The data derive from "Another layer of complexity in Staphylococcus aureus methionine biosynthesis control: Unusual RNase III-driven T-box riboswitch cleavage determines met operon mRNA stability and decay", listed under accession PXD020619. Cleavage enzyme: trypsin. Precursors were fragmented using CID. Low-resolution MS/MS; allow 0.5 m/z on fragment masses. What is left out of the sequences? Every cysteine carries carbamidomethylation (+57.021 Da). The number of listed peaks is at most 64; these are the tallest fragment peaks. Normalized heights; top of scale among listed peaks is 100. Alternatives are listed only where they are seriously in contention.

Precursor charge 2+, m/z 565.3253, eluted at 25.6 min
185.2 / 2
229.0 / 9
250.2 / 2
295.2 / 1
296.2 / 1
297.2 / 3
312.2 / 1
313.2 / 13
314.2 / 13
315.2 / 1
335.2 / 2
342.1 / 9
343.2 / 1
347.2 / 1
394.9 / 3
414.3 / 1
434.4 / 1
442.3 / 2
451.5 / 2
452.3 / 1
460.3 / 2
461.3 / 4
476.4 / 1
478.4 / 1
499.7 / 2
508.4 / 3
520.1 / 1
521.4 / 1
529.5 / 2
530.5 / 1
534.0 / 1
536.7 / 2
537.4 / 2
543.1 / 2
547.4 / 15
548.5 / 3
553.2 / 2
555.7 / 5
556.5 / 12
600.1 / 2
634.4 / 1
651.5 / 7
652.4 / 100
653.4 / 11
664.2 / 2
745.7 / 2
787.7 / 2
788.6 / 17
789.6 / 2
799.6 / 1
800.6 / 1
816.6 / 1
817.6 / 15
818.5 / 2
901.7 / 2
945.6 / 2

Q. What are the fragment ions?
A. 229.0 = b_3 | 313.2 = y_2 | 342.1 = b_4 | 394.9 = y_6^2 | 461.3 = b_5-NH3 | 508.4 = y_8^2 | 547.4 = a_6 | 556.5 = precursor-H2O^2 | 652.4 = y_5 | 653.4 = y_5 M+1 | 788.6 = y_6 | 817.6 = b_8 | 818.5 = b_8 M+1

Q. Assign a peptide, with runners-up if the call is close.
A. GGNLK[+8.0142]PLEQR[+10.0083] - secure, 99%

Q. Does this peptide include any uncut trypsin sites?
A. It has none.

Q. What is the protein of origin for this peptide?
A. Glutamyl endopeptidase (sspA, P0C1U8), residues 55 to 64 (not unique: other genes encoding it, 6).

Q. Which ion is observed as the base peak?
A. m/z 652.4 is identified as y_5, representing the last 5 residues (PLEQR), charge 1+.